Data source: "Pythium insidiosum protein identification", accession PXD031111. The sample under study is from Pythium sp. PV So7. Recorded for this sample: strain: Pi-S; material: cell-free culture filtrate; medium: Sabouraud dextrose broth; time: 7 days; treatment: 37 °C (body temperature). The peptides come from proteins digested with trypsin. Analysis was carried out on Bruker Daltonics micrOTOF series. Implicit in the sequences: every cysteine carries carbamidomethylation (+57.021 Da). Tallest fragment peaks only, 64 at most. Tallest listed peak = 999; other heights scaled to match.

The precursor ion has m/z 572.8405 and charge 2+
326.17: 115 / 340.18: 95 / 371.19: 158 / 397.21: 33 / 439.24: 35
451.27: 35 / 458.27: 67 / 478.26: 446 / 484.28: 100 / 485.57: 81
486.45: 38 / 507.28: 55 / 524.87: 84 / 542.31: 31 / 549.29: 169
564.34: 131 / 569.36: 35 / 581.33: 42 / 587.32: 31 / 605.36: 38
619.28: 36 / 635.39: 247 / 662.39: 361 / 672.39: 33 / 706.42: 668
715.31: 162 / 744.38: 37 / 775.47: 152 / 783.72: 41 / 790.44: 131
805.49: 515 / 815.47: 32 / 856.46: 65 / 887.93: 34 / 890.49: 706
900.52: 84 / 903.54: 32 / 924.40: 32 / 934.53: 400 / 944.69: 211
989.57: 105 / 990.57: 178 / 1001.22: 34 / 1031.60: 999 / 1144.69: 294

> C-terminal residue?
Residue: arginine (R).

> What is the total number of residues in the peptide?
It has 10 residues.

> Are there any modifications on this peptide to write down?
No, none.

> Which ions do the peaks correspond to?
451.27 -> y3, 564.34 -> y4, 635.39 -> y5, 706.42 -> y6, 805.49 -> y7, 934.53 -> y8, 1031.60 -> y9, 340.18 -> b3, 581.33 -> b6, 397.21 -> PEVA internal

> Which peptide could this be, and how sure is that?
LPEVAALIYR
Confidence: 99%
Alternative assignments: none found

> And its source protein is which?
Citrate synthase (Poli38472_003107, A0A8K1FF08, Pythium oligandrum), residues 206 to 215; it is shared, with other genes numbering 1.

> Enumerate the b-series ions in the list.
b3 and b6.

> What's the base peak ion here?
The annotation at m/z 1031.60 is y9, which stands for the last 9 residues (PEVAALIYR), charge 1+.